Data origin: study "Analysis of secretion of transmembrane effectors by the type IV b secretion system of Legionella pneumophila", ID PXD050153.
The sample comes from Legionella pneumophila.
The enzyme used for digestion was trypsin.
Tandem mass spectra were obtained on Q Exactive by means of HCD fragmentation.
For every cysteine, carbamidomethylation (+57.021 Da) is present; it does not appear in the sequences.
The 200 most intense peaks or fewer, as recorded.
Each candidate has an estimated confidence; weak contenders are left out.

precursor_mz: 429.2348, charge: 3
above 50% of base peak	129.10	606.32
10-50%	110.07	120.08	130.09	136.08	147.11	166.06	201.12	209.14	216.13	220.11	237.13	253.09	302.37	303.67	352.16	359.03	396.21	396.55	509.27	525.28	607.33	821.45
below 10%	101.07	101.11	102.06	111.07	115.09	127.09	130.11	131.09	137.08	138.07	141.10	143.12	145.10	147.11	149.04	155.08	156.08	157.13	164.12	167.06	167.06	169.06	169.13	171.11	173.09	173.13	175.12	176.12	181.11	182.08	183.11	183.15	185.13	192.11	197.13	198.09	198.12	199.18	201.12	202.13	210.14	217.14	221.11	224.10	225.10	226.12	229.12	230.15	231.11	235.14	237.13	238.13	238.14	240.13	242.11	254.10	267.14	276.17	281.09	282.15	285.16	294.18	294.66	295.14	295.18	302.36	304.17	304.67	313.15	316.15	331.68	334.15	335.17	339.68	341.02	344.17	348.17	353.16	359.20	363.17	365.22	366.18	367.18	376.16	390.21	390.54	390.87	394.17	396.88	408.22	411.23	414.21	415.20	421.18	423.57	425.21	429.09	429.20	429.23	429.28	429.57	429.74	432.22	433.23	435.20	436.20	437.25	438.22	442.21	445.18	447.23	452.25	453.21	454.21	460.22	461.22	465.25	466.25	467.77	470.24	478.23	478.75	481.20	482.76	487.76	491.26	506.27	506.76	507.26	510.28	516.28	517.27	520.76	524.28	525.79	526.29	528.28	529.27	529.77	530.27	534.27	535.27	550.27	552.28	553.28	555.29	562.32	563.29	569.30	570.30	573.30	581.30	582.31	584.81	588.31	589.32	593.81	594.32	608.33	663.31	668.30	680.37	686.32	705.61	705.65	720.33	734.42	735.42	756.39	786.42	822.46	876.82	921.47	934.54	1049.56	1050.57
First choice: VHDLSKPGSAFK (prob. 99%)
Chemical formula: C58H92N16O17
Precursor mass error: -0.1 ppm
Backbone bonds with an ion: 11 of 11
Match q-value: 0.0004
Residues the ladder does not order: none
Matched peaks: 101.11: imm. K | 110.07: imm. H | 111.07: imm. H 13C | 120.08: imm. F | 127.09: internal PG-CO | 129.10: y1-H2O | 130.09: y1-NH3 | 130.11: y1-H2O 13C | 131.09: y1-NH3 13C | 147.11: y1 | 155.08: internal PG | 173.13: internal LS-CO | 183.11: y3^2+ | 198.12: internal SK-H2O | 201.12: internal LS | 202.13: internal LS 13C | 209.14: a2 | 210.14: a2 13C | 216.13: internal SK | 217.14: internal SK 13C | 224.10: internal PGS-H2O | 225.10: internal HD-CO | 229.12: internal DL | 237.13: b2 | 238.14: b2 13C | 242.11: internal PGS | 253.09: internal HD | 254.10: internal HD 13C | 276.17: y2-H2O | 294.18: y2 | 294.66: y6-H2O^2+ | 295.18: y2 13C | 303.67: y6^2+ | 304.17: y6^2+ 13C | 304.67: y6^2+ 13C2 | 313.15: internal PGSA | 316.15: internal DLS | 331.68: b6-H2O^2+ | 334.15: b3-H2O | 352.16: b3 | 353.16: b3 13C | 359.20: y7-NH3^2+ | 363.17: internal GSAF | 365.22: y3 | 366.18: internal HDL | 367.18: internal HDL 13C | 396.21: y11^3+ | 396.55: y11^3+ 13C | 396.88: y11^3+ 13C2 | 411.23: y8^2+ | 429.23: precursor^3+ | 429.57: precursor^3+ 13C | 437.25: a4 | 452.25: y4 | 453.21: internal HDLS | 454.21: internal HDLS 13C | 460.22: internal PGSAF | 461.22: internal PGSAF 13C | 465.25: b4 | 466.25: b4 13C | 467.77: y9^2+ | 487.76: b10-H2O^2+ | 491.26: y5-H2O | 509.27: y5 | 510.28: y5 13C | 516.28: y10-H2O^2+ | 524.28: a5 | 525.28: y10^2+ | 525.79: y10^2+ 13C | 526.29: y10^2+ 13C2 | 534.27: b5-H2O | 535.27: b5-H2O 13C | 552.28: b5 | 553.28: b5 13C | 570.30: b11^2+ | 584.81: y11-H2O^2+ | 588.31: y6-H2O | 589.32: y6-H2O 13C | 593.81: y11^2+ | 594.32: y11^2+ 13C | 606.32: y6 | 607.33: y6 13C | 608.33: y6 13C2 | 680.37: b6 | 734.42: y7 | 735.42: y7 13C | 821.45: y8 | 822.46: y8 13C | 934.54: y9 | 1049.56: y10 | 1050.57: y10 13C